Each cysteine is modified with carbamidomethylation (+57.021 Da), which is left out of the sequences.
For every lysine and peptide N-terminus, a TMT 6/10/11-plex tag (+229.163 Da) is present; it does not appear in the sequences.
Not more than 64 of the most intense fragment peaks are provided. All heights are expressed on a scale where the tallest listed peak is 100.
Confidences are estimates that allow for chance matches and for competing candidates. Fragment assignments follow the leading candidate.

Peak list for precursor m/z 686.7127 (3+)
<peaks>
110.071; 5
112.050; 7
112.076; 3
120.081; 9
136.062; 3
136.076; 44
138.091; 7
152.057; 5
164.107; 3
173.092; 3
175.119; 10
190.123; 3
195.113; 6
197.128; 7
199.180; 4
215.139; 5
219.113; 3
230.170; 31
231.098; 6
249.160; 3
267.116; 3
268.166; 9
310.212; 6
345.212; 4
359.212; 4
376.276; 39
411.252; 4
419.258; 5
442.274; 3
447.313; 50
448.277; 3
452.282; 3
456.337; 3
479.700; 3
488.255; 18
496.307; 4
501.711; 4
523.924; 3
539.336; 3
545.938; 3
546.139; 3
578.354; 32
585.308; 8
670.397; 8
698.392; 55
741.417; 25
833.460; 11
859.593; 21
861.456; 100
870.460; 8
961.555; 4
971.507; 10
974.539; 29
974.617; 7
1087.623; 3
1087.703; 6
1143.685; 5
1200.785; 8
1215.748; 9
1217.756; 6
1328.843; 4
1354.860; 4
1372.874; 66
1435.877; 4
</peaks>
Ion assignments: y1 at 376.276 | y2 at 447.313 | y3 at 578.354 | y4 at 741.417 | y5 at 870.460 | y6 at 971.507 | b1 at 359.212 | b2 at 488.255 | b3 at 585.308 | b4 at 698.392 | b5 at 861.456 | b6 at 974.539 | b7 at 1087.623 | a4 at 670.397 | a5 at 833.460 | int IT-H2O at 197.128 | int IT at 215.139 | int TE at 231.098 | Y immonium at 136.076 | tag ion at 230.170
Interpretation: EEPIYIITEYMAK (prob. 99%)
Mass error: +0.1 ppm | Bonds covered: 12 of 12 | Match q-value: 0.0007 | Protein match: Tyrosine-protein kinase Lyn (LYN, P07948) | Location: 312-324 | Protein's organism: Homo sapiens | Residues whose order the peaks leave open: none

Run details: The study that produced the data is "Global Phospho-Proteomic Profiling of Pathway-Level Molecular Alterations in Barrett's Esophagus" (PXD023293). The sample comes from Homo sapiens. Sample details: material: esophageal biopsy; multiplexed: Barrett's esophagus, paired adjacent normal and non-Barrett's control biopsies. The proteins were cleaved with trypsin. Instrument used: Q Exactive HF-X. Peaks come from MaxQuant's processed lists, in which most multiply charged fragments are given as 1+.